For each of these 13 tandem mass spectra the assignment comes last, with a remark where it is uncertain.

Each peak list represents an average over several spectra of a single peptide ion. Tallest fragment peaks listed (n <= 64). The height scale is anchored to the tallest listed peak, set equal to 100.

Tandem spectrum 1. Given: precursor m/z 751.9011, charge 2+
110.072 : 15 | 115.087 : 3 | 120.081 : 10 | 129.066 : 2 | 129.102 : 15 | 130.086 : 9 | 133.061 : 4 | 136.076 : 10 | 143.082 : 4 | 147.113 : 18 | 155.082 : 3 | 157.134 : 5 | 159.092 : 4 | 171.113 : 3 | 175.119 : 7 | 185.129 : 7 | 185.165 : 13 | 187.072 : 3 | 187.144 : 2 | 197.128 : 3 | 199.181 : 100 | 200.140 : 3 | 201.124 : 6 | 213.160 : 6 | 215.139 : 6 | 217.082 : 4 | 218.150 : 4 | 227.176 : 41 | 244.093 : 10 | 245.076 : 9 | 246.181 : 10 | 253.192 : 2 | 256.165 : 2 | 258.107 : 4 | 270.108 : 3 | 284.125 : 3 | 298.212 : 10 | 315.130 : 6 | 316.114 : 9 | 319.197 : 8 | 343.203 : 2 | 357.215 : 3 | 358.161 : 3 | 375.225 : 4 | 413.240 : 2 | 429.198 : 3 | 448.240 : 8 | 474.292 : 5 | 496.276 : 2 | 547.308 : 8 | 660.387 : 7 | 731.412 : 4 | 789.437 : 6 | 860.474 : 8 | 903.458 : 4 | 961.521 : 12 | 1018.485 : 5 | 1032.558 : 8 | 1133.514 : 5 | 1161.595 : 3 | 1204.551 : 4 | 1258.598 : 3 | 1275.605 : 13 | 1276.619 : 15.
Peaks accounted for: y1 (147.11), y2 (218.15), y3 (319.20), y4 (448.24), y5 (547.31), y6 (660.39), y7 (789.44), y8 (860.47), y9 (961.52), y10 (1032.56), y11 (1161.60), y12 (1276.62), b2 (227.18), y1-H2O (129.10), y1-NH3 (130.09), y2-H2O (200.14), y2-NH3 (201.12), a2 (199.18), internal IV-CO (185.17), internal IV (213.16), internal DQ[+0.9840]-CO (217.08), internal DQ[+0.9840] (245.08), internal DQ[+0.9840]A (316.11), internal IDQ[+0.9840] (358.16), internal AEIV (413.24), internal IDQ[+0.9840]A (429.20)
Candidate: LIDQ[+0.9840]ATAEIVETAK
Conf.: very high
Next best: none

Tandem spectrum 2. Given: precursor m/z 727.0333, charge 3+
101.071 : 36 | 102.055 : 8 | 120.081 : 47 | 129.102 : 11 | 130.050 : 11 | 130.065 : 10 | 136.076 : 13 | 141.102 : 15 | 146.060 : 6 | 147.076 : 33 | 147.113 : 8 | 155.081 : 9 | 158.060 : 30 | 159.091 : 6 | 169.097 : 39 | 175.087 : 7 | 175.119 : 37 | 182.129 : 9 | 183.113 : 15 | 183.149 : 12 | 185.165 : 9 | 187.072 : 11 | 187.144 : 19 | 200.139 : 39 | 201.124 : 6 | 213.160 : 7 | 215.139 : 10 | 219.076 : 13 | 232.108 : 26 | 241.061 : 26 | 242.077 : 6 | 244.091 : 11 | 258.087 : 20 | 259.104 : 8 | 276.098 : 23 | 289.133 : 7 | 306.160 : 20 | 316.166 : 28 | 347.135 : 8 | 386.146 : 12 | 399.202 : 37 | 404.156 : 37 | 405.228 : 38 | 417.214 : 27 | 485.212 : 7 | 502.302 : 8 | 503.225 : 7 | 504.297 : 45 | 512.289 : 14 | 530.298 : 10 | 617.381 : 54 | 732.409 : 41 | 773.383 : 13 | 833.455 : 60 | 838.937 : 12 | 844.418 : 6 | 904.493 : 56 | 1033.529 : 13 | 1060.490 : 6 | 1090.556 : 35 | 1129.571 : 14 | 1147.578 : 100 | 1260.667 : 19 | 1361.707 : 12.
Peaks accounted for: y1 (175.12), y2 (306.16), y3 (405.23), y4 (504.30), y5 (617.38), y6 (732.41), y7 (833.46), y8 (904.49), y9 (1033.53), y10 (1090.56), y11 (1147.58), y12 (1260.67), y13 (1361.71), y16++ (838.94), b2 (276.10), b3 (404.16), b4 (503.23), y2-NH3 (289.13), b2-H2O (258.09), b3-H2O (386.15), b4-H2O (485.21), internal PA-CO (141.10), internal PA (169.10), internal IV-CO (185.17), internal GE (187.07), internal TL-CO (187.14), internal IV (213.16), internal TL (215.14), internal GGE (244.09), internal PAF (316.17), internal W[+31.9898]Q (347.14), internal PAFT (417.21), internal PAFTL (530.30), imm Q (101.07), imm E (102.06), imm F (120.08), imm W (159.09)
Candidate: GW[+31.9898]QVPAFTLGGEATDIVVMR
Conf.: very high
Next best: none

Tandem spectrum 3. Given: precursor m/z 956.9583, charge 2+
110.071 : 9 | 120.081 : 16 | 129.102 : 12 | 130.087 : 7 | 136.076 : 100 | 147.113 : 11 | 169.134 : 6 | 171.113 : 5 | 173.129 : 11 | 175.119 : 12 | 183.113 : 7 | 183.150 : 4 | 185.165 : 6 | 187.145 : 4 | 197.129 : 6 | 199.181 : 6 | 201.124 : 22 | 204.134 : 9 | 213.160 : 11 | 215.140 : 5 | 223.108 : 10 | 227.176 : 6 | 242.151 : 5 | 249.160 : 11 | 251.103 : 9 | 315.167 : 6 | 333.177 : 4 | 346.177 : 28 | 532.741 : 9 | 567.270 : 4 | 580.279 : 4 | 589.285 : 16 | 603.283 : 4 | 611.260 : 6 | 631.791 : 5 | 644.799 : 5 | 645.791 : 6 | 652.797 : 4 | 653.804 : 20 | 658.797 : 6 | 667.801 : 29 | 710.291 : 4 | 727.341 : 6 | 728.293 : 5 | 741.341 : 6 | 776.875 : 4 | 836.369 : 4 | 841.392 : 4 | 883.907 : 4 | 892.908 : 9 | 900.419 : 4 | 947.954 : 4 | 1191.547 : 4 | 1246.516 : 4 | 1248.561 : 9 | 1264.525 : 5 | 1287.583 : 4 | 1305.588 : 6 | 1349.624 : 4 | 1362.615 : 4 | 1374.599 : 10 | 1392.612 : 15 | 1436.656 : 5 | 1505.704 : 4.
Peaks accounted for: y1 (147.11), y2 (204.13), y3 (333.18), y11 (1191.55), y12 (1248.56), y13 (1349.62), y14 (1436.66), y17++ (900.42), b2 (201.12), y1-H2O (129.10), y1-NH3 (130.09), y3-H2O (315.17), y7-H2O (841.39), b2-H2O (183.11), b3-H2O (346.18), a2 (173.13), parent-H2O++ (947.95), internal SY-CO (223.11), internal SY (251.10), imm F (120.08), imm Y (136.08)
Candidate: ISYISTGGGAFLEFVEGK and a potassium ion in place of a proton (+37.956 Da), position not fixed by the fragments
Conf.: very high
Next best: none

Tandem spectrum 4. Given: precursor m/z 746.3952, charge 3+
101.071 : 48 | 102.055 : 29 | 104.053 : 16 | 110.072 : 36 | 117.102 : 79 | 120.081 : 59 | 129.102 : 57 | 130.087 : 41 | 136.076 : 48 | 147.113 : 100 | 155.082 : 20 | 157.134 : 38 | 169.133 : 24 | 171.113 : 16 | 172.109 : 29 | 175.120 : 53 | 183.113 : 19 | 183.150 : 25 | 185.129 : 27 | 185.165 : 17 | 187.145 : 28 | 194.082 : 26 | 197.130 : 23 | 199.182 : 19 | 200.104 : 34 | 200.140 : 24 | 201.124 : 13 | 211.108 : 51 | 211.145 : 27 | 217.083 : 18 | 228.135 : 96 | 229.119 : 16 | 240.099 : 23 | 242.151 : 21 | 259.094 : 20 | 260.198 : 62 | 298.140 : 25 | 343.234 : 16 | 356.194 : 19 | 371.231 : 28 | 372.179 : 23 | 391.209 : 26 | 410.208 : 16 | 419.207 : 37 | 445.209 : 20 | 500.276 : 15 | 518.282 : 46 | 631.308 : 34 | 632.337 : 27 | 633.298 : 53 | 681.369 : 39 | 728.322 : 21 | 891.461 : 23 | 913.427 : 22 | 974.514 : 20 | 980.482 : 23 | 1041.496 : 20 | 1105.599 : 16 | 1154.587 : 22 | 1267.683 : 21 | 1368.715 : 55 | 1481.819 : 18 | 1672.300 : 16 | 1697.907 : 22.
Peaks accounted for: y1 (147.11), y2 (260.20), y7 (913.43), y8 (1041.50), y9 (1154.59), y10 (1267.68), y11 (1368.72), y12 (1481.82), b2 (228.14), b3 (356.19), b15 (1697.91), y1-H2O (129.10), y1-NH3 (130.09), b2-NH3 (211.11), b4-NH3 (410.21), a2 (200.14), internal EIE (372.18), imm Q (101.07), imm E (102.06), imm M (104.05)
Candidate: VQQAIDTITLLQMEIEELK with a sodium ion in place of a proton (+21.982 Da) (unlocalised)
Conf.: very high
Next best: none

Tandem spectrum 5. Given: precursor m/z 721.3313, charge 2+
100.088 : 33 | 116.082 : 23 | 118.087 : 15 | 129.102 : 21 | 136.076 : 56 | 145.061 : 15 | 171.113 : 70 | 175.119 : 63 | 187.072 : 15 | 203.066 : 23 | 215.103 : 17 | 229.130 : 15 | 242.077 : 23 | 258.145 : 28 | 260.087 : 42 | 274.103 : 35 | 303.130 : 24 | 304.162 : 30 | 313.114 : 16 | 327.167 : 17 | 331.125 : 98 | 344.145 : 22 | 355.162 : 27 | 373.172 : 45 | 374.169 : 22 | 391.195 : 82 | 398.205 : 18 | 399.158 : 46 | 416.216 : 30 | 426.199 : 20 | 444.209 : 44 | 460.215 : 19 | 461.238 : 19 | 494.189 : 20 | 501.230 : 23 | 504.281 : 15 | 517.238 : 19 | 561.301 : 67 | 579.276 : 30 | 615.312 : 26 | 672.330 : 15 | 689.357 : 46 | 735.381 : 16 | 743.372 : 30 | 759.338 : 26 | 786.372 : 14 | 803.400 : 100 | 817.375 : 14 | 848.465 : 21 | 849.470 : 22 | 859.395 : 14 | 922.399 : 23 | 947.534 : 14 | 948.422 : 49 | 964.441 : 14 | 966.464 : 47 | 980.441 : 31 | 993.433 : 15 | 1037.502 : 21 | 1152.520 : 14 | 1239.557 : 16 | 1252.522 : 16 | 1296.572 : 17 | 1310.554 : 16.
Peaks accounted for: y1 (175.12), y2 (304.16), y3 (391.20), y4 (504.28), y5 (561.30), y6 (689.36), y7 (803.40), y8 (966.46), y9 (1037.50), y10 (1152.52), y11 (1239.56), y12 (1296.57), y3-NH3 (374.17), y6-NH3 (672.33), y7-NH3 (786.37), a1 (118.09), internal GSD-H2O (242.08), internal GLS (258.15), internal GSD (260.09), internal SDA (274.10), internal GSDA (331.13), imm Y (136.08)
Candidate: I[+31.9898]GSDAYNQGLSER
Conf.: very high
Next best: none

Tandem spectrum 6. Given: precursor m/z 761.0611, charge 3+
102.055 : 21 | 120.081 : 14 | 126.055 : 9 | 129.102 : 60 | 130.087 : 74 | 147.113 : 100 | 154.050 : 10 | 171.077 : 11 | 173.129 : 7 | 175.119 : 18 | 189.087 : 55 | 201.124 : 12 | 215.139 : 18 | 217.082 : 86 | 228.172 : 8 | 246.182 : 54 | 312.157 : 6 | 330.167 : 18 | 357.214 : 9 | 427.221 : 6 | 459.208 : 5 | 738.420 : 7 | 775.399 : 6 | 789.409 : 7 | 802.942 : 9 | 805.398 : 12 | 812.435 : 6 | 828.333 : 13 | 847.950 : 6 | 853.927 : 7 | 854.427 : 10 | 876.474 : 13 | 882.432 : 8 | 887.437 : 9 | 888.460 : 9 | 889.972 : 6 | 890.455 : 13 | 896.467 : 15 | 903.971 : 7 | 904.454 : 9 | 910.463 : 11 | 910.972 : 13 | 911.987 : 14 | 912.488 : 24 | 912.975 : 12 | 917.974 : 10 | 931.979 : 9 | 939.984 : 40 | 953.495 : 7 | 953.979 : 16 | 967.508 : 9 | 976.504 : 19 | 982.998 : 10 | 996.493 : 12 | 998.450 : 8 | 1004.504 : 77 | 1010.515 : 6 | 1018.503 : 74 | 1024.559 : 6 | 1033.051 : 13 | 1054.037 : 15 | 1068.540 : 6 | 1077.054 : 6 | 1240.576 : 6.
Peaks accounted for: y1 (147.11), y2 (246.18), y17++ (976.50), y18++ (1033.05), b2 (217.08), b3 (330.17), b7 (828.33), b9 (998.45), b11 (1240.58), b14++ (805.40), b15++ (853.93), b16++ (904.45), b17++ (953.98), b18++ (1018.50), y1-H2O (129.10), y1-NH3 (130.09), y2-H2O (228.17), y3-H2O (357.21), y17-H2O++ (967.51), b3-H2O (312.16), a2 (189.09), internal TV-CO (173.13), internal TV (201.12), internal PTVE (427.22), imm E (102.06), imm F (120.08), b15++ isotope (854.43)
Candidate: SELEAFEVALENVRPTVEVK and a sodium ion in place of a proton (+21.982 Da), position not fixed by the fragments
Conf.: very high
Next best: none

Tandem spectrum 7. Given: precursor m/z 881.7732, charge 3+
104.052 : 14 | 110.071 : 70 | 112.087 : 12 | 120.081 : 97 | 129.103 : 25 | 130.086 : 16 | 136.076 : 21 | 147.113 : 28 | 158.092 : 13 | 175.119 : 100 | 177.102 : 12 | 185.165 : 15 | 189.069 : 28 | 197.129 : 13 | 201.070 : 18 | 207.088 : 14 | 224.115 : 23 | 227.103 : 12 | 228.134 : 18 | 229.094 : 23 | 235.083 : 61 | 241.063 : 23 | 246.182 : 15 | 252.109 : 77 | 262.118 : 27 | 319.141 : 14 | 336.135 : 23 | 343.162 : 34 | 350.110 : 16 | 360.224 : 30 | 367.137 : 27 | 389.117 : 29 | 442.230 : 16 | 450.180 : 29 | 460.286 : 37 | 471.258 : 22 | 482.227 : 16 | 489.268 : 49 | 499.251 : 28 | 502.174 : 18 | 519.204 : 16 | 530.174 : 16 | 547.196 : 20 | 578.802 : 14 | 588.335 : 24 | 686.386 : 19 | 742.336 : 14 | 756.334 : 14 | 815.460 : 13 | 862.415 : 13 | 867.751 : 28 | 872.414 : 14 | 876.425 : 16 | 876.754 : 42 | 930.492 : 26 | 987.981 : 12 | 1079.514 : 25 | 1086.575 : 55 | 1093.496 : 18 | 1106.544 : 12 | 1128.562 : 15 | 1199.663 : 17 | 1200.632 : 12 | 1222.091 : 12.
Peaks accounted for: y1 (175.12), y4 (460.29), y6 (686.39), b2 (252.11), b3 (367.14), y1-NH3 (158.09), b2-NH3 (235.08), b3-NH3 (350.11), b4-H2O (450.18), a2 (224.12), internal GGVE (343.16), imm H (110.07), imm R-NH3 (112.09), imm F (120.08), imm Y (136.08)
Candidate: NHDTGVSPVFAGGVEYAIT[+42.0106]PEIATR
Conf.: low
Next best: none

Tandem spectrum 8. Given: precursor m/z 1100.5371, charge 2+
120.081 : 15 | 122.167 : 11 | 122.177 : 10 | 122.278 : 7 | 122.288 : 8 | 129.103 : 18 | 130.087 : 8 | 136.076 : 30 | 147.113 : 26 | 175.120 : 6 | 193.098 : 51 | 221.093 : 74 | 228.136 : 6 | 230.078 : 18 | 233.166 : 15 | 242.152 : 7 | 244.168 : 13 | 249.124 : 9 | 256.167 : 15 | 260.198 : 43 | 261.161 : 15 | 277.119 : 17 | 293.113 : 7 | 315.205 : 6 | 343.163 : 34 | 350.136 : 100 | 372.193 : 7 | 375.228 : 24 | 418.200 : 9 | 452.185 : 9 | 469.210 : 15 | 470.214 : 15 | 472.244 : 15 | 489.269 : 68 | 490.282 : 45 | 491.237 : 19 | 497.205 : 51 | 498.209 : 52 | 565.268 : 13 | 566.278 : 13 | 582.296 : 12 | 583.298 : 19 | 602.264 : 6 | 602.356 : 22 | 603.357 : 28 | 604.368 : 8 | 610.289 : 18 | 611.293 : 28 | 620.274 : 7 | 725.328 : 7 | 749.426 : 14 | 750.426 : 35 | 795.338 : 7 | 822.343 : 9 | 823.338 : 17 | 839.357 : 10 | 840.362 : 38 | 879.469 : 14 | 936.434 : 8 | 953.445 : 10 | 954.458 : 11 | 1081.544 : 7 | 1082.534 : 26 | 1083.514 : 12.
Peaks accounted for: y1 (147.11), y2 (244.17), y3 (315.21), b3 (256.17), y1-NH3 (130.09), a2 (129.10), imm F (120.08)
Candidate: VGVLQGTTQ[+0.9840]ETFGNEHWAPK
Conf.: very low
Next best: VGVLQ[+0.9840]GTTQETFGNEHWAPK (very low); VGVLQGTTQETFGN[+0.9840]EHWAPK (very low)
The peaks do not settle the modification site.

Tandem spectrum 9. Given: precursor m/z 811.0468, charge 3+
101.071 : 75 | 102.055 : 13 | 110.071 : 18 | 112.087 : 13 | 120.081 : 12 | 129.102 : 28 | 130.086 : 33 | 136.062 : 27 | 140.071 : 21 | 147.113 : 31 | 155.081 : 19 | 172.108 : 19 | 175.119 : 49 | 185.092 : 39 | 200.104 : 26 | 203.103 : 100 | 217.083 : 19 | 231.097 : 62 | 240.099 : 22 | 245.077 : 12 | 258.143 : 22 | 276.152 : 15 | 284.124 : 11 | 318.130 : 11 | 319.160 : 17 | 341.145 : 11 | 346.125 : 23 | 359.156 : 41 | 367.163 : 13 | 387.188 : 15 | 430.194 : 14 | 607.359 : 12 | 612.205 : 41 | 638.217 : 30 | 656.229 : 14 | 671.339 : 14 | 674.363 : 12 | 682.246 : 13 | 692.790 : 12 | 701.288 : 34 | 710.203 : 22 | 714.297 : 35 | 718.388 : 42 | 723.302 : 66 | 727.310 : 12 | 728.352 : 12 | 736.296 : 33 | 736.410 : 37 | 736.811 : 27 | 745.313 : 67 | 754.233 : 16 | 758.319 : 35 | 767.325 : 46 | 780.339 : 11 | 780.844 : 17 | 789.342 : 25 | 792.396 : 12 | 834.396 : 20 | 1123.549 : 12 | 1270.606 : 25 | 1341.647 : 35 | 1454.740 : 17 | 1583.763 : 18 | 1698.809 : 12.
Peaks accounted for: y1 (147.11), y2 (276.15), y9 (1123.55), y10 (1270.61), y11 (1341.65), y11++ (671.34), y12 (1454.74), y13 (1583.76), y13++ (792.40), y14 (1698.81), b2 (231.10), b3 (359.16), b4 (430.19), y1-H2O (129.10), y1-NH3 (130.09), y2-H2O (258.14), y3-NH3 (387.19), b3-H2O (341.15), a2 (203.10), internal TTD (318.13), internal TDE (346.13), imm Q (101.07), imm E (102.06), imm R-NH3 (112.09), imm F (120.08)
Candidate: TEQATTTDELAFTRPY[+15.9949]GEQEK
Conf.: very high
Next best: none

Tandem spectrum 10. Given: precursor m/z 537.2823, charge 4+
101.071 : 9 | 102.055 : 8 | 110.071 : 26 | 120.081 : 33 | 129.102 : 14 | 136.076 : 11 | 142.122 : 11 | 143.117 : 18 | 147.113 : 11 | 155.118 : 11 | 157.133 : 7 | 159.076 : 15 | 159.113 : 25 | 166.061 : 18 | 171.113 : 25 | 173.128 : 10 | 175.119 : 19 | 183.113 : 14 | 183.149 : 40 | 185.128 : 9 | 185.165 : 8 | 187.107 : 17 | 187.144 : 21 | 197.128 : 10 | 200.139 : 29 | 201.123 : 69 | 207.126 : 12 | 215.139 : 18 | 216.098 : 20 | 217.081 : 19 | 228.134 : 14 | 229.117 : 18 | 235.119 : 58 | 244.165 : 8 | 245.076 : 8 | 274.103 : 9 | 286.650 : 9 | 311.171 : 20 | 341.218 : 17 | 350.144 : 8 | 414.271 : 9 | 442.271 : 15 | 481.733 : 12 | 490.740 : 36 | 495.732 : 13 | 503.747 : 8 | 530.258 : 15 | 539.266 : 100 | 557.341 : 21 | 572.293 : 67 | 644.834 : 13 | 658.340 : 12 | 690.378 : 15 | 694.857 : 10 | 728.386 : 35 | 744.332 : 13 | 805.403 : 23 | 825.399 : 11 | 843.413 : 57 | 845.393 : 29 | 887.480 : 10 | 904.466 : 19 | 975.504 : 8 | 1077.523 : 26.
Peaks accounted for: y1 (147.11), y2 (244.17), y3 (341.22), y3++ (171.11), y11++ (644.83), b2 (215.14), b6 (658.34), b15++ (825.40), y1-H2O (129.10), b2-H2O (197.13), b3-H2O (311.17), a2 (187.14), imm H (110.07)
Candidate: ITNITDVTPIPHNG[+15.9949]C[+57.0215]RPPK
Conf.: high
Next best: none

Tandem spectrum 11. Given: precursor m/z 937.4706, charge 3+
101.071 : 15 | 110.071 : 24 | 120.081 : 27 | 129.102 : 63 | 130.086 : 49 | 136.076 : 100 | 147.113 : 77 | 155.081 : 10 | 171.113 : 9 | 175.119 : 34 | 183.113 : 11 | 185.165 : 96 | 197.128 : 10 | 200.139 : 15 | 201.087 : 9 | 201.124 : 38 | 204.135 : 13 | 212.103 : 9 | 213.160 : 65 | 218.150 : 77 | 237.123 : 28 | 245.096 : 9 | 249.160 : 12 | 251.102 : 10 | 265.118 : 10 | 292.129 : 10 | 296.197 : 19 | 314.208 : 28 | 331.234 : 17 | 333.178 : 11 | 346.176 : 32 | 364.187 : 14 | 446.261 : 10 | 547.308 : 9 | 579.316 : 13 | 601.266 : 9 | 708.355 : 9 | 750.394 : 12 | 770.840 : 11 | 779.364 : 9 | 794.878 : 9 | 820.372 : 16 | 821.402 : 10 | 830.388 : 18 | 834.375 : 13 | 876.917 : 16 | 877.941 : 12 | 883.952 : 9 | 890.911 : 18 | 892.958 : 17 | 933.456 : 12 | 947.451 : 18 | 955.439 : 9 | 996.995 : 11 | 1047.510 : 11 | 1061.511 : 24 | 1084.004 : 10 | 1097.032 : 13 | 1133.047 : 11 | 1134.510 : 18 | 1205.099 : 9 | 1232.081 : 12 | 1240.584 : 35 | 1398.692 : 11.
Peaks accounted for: y1 (147.11), y2 (218.15), y3 (331.23), y4 (446.26), y5 (547.31), b2 (213.16), b3 (314.21), y1-H2O (129.10), y1-NH3 (130.09), y2-H2O (200.14), y2-NH3 (201.12), y23-NH3++ (1240.58), b3-H2O (296.20), a2 (185.17), internal PV (197.13), internal EA (201.09), internal TY-CO (237.12), internal TY (265.12), internal YQ (292.13), internal VTY-H2O (346.18), internal VTY (364.19), imm Q (101.07), imm Y (136.08)
Candidate: LVTYQTDANGQPVNQILVEAATDIAK plus a potassium ion in place of a proton (+37.956 Da), site not determined
Conf.: high
Next best: none

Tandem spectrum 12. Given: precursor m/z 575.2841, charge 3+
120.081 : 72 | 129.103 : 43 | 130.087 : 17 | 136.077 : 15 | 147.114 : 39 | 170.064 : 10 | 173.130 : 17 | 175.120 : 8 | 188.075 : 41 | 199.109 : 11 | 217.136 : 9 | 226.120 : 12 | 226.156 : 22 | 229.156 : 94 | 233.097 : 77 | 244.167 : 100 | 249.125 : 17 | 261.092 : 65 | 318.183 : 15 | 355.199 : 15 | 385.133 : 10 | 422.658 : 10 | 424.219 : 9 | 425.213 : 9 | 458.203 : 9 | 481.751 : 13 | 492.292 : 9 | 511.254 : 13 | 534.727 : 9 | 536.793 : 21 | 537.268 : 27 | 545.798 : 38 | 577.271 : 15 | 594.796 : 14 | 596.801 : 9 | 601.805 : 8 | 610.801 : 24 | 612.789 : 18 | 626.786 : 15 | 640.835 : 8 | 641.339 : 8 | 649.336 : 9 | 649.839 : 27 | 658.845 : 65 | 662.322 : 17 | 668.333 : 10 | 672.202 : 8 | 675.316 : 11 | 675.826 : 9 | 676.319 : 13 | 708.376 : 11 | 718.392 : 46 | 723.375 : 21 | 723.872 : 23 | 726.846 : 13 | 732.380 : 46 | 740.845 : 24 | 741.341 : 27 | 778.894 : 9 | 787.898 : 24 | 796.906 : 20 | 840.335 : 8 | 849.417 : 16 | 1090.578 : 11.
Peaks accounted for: y1 (147.11), y2 (244.17), y10 (1090.58), y10++ (545.80), y12++ (658.85), y13++ (732.38), y14++ (796.91), b2 (261.09), y1-H2O (129.10), y1-NH3 (130.09), y2-H2O (226.16), y10-H2O++ (536.79), y11-NH3++ (601.81), y12-H2O++ (649.84), y13-H2O++ (723.38), y13-NH3++ (723.87), y14-H2O++ (787.90), a2 (233.10), imm F (120.08)
Candidate: MEFPEPVISIAVEPK and a potassium ion in place of a proton (+37.956 Da), position not fixed by the fragments
Conf.: high
Next best: none

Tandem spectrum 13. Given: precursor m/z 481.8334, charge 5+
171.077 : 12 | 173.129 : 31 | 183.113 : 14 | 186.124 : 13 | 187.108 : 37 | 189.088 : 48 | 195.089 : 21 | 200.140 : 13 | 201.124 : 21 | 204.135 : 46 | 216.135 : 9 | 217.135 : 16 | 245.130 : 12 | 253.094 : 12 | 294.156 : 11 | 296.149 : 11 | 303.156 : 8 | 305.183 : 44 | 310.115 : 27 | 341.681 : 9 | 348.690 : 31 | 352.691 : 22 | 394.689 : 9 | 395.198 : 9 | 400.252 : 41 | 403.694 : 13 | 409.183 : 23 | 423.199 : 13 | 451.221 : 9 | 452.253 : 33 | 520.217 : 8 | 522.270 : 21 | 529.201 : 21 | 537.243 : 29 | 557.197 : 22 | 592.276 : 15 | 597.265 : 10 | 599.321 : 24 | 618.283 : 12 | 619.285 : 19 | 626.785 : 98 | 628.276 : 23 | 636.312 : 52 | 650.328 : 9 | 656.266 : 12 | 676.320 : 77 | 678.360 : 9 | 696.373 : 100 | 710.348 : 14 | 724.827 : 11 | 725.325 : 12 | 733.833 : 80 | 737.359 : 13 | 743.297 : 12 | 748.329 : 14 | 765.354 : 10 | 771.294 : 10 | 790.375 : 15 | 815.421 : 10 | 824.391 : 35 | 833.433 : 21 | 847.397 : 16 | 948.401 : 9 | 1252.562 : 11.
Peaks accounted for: y2 (204.14), y3 (305.18), y4 (452.25), y5 (599.32), y6 (696.37), y6++ (348.69), y7 (833.43), b2 (189.09), b6 (597.27), b7 (710.35), b8 (824.39), y2-H2O (186.12), y2-NH3 (187.11), y6-H2O (678.36), y7-H2O (815.42), b2-H2O (171.08), b8-H2O++ (403.69), b12-NH3++ (619.29), internal VGH (294.16), internal GHD (310.12), internal TVGH (395.20), internal VGHD (409.18), internal GHDL (423.20)
Candidate: STVGHDLNLDVCSKCHPFFTGK
Conf.: high
Next best: none

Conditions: The analysed material came from Escherichia coli. Ions fragmented via HCD.